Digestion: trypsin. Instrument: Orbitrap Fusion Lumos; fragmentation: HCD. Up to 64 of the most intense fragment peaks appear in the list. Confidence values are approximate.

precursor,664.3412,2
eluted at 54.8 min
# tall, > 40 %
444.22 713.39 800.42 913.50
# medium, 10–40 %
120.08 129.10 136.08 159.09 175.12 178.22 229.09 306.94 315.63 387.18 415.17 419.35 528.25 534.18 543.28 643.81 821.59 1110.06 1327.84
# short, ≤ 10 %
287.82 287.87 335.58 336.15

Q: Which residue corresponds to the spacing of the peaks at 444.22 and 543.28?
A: A difference of 99.06 is observed; it matches valine (V), residue mass 99.07.

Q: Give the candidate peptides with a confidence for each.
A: NGGWLSGLVPGDR [99%]

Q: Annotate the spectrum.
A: 175.12 y1; 444.22 y4; 543.28 y5; 713.39 y7; 800.42 y8; 913.50 y9; 229.09 b3; 415.17 b4; 528.25 b5; 387.18 a4; 159.09 W immonium

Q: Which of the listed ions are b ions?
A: b3, b4 and b5.

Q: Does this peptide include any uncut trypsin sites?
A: None present.

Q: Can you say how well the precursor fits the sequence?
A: The error is -0.2 ppm, given a calculated m/z of 664.3413.